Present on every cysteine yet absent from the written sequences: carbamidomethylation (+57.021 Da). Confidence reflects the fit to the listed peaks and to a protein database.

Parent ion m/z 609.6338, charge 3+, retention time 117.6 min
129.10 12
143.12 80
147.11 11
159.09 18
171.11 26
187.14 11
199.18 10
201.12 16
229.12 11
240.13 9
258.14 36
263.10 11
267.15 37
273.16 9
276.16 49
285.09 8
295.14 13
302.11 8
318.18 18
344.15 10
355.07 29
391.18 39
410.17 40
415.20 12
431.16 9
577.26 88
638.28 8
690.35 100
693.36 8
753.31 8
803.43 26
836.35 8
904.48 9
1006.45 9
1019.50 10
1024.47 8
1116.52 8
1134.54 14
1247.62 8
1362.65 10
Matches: {"AVFFDLDDTLLWDEK": "near certain"}
Mods: none
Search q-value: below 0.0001
Precursor neutral mass: 1825.880 Da
Residues the ladder does not order: A1-V2
Identified fragments:
129.10 y1-H2O
143.12 a2
147.11 y1
159.09 immonium W
171.11 b2
201.12 internal DL-CO
229.12 internal DL
258.14 y2-H2O
263.10 internal FD
267.15 internal FF-CO
276.16 y2
295.14 internal FF
302.11 internal WD
318.18 b3
344.15 internal DLD
391.18 y3
410.17 internal FFD
415.20 internal LWD
431.16 internal WDE
577.26 y4
690.35 y5
693.36 b6
803.43 y6
904.48 y7
1006.45 b9-H2O
1019.50 y8
1024.47 b9
1116.52 y9-H2O
1134.54 y9
1247.62 y10
1362.65 y11

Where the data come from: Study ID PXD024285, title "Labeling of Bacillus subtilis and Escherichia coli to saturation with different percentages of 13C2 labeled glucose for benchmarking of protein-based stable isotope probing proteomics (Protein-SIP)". The study's record names Escherichia coli and Bacillus subtilis subsp. subtilis 6051-HGW. The sample: strain: ATCC 6051; material: cells; medium: Bacillus minimal medium with glucose; treatment: glucose-2-13C labeling; dose: 0% 13C2 glucose (natural abundance). enzyme=trypsin. How were the spectra acquired? On Q Exactive Plus, using HCD.